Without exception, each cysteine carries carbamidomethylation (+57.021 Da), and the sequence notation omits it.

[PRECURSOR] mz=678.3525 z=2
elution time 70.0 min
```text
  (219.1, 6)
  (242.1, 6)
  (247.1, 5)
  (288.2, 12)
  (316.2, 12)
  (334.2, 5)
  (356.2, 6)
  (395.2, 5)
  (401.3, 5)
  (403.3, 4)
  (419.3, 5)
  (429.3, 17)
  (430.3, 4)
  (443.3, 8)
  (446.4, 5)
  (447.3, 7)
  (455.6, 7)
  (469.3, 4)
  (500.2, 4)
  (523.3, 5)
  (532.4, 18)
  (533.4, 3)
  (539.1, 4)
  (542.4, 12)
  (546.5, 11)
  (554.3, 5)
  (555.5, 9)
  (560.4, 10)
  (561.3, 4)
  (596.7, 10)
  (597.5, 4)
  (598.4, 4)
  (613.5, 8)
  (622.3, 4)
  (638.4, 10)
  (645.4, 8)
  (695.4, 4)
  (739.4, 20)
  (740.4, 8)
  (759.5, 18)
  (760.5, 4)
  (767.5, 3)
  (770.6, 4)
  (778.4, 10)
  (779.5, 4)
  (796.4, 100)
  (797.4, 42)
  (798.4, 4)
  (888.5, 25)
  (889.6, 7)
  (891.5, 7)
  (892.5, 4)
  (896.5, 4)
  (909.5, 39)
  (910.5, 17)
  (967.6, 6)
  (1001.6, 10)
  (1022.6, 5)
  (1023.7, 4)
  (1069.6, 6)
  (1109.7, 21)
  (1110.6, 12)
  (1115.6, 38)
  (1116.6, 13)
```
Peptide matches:
1. FVSIIGTDQYGR: 99%
Chemical formula: C61H94N16O19; Calculated monoisotopic mass: 1354.6881 Da; Error: +1.7 ppm; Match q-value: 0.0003; Source protein: Oligopeptide transport system permease protein (oppC, Q600F5); Location: 157-168; Neutral mass: 1354.690 Da; Residues the ladder does not order: F1-V2, Y10-R12
Annotation: y(3) 395.2, y(4) 523.3, y(5) 638.4, y(6) 739.4, y(7) 796.4, y(8) 909.5, y(9) 1022.6, y(10) 1109.7, y(10)++ 555.5, b(2) 247.1, b(3) 334.2, b(4) 447.3, b(5) 560.4, y(7)-H2O 778.4, y(8)-H2O 891.5, y(10)-H2O++ 546.5, b(3)-H2O 316.2, b(4)-H2O 429.3, b(5)-H2O 542.4, a(2) 219.1, a(4) 419.3, a(5) 532.4, b(5) isotope 561.3, y(6) isotope 740.4, y(7) isotope 797.4, y(8) isotope 910.5, y(9) isotope 1023.7, y(10) isotope 1110.6

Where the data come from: Species listed for the study: Mesomycoplasma hyopneumoniae 232 and Mycoplasma feriruminatoris. The sample: strain: 232; material: cells; medium: Hayflick medium without glucose with 0.5% sodium pyruvate; time: 48 h growth. Proteins were subjected to digestion with trypsin. Fragmentation: CID; instrument: LTQ Orbitrap Velos. The fragment scans are low resolution (about ±0.5 m/z).